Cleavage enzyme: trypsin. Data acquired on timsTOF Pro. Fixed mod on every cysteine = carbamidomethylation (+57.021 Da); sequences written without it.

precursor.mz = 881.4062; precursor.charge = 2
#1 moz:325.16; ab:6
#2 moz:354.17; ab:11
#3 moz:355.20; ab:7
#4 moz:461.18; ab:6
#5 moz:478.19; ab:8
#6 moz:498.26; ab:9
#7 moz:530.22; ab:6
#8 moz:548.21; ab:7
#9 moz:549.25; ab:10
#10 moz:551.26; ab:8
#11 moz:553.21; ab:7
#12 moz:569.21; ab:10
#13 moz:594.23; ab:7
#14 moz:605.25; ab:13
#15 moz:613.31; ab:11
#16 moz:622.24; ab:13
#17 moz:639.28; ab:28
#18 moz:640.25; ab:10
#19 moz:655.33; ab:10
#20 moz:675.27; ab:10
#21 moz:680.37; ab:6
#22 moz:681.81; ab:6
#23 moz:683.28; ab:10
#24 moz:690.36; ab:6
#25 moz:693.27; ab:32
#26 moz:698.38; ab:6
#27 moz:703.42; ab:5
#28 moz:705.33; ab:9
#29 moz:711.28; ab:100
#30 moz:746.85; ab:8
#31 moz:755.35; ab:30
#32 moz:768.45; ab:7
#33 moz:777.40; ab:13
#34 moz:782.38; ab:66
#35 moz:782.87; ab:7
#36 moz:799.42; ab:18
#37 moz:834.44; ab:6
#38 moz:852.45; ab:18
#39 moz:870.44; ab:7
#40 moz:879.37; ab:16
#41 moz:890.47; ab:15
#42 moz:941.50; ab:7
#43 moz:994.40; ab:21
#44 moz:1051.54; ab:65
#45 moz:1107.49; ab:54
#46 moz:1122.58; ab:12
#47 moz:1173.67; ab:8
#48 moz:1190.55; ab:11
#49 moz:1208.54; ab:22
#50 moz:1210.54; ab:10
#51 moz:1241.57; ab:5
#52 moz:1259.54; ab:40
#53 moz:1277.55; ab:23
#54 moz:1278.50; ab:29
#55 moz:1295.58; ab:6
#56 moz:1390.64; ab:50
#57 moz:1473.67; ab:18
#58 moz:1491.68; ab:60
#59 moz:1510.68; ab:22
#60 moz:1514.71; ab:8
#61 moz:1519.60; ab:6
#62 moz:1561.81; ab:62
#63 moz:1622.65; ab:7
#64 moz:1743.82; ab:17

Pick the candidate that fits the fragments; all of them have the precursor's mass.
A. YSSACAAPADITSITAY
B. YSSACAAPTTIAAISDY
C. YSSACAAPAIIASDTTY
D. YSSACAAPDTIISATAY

Answer: A (YSSACAAPADITSITAY). b and y ions with a match: 11 for A, 4 for B, 5 for C and 5 for D.

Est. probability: 0.99
Interpreted peaks:
- y3, 354.17
- int PADIT, 498.26
- b5, 569.21
- b6-H2O, 622.24
- b6, 640.25
- y6, 655.33
- a7, 683.28
- b7-H2O, 693.27
- b7, 711.28
- b9, 879.37
- b10, 994.40
- y10, 1051.54
- b11, 1107.49
- y11, 1122.58
- b12, 1208.54
- b13-H2O, 1277.55
- b13, 1295.58
- b14-H2O, 1390.64
- b15-H2O, 1491.68